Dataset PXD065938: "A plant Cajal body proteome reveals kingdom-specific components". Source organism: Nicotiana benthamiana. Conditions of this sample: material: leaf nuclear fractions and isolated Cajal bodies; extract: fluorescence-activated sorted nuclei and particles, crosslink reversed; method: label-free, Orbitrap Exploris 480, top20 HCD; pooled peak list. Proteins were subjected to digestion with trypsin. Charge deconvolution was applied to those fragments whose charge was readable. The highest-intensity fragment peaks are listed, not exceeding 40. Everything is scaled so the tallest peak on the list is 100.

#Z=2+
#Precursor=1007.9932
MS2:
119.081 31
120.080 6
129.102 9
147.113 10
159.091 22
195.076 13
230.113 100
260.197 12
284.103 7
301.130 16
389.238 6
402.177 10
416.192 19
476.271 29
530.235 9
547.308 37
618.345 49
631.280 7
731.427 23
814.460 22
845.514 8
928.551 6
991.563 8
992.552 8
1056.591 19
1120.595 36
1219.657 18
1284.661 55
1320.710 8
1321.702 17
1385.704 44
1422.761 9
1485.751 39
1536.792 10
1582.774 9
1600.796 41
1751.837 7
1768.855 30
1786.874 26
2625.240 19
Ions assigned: y1 +K = 147.113, y2 +L = 260.197, y3 +E = 389.238, y4 +S = 476.271, y5 +A = 547.308, y6 +A = 618.345, y7 +L = 731.427, y10 +EM[+15.9949]L = 1120.595, y13 +TTY = 1485.751, b2 +TQ = 230.113, b3 +W = 416.192, b4 +N = 530.235, b5 +T = 631.280, y1-H2O = 129.102, y10-CH4SO = 1056.591, y11-CH4SO = 1219.657, y12-CH4SO = 1320.710, y14-NH3 = 1582.774, y15-NH3 = 1768.855, internal WN = 301.130, internal WNT = 402.177, immonium W = 159.091
Possible sequences:
* TQWNTTYEM[+15.9949]LLAASELK	very high, 99%
Modifications: oxidation on M9 | Calculated monoisotopic mass: 2013.9717 Da | Precursor error: +0.1 ppm | Explained intensity: 60% | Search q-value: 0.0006 | Order taken from the database: T1-Q2, T6-Y7, E8-L10